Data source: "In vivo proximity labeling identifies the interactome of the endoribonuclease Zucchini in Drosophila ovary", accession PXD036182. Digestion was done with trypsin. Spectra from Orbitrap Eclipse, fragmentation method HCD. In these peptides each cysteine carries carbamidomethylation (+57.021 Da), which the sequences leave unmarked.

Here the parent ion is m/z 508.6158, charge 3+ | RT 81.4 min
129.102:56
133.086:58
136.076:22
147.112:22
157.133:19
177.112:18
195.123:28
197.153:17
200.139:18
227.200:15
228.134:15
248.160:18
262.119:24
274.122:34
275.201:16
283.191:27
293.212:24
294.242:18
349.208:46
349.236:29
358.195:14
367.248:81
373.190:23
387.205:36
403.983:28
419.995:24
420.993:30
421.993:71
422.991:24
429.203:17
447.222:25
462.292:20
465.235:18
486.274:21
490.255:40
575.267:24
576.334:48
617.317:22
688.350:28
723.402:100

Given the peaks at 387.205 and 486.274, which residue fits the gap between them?
The match is valine (V): gap 99.069, residue mass 99.068.

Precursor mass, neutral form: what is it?
Applying (m/z − 1.00728) × 3 yields 1522.826 Da.

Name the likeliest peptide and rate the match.
ICLVMALFNITTK, probability 99%

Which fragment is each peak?
723.402 (y6), 129.102 (y1-H2O), 576.334 (y5), 349.208 (y3), 387.205 (b3), 274.122 (b2), 688.350 (b6), 373.190 (internal CLV), 617.317 (b5), 147.112 (y1), 486.274 (b4), 462.292 (y4), 248.160 (y2)

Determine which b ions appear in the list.
b2, b3, b4, b5 and b6.

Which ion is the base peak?
The m/z 723.402 peak is y6, meaning the last 6 residues (FNITTK), charge 1+.

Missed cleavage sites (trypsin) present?
Zero.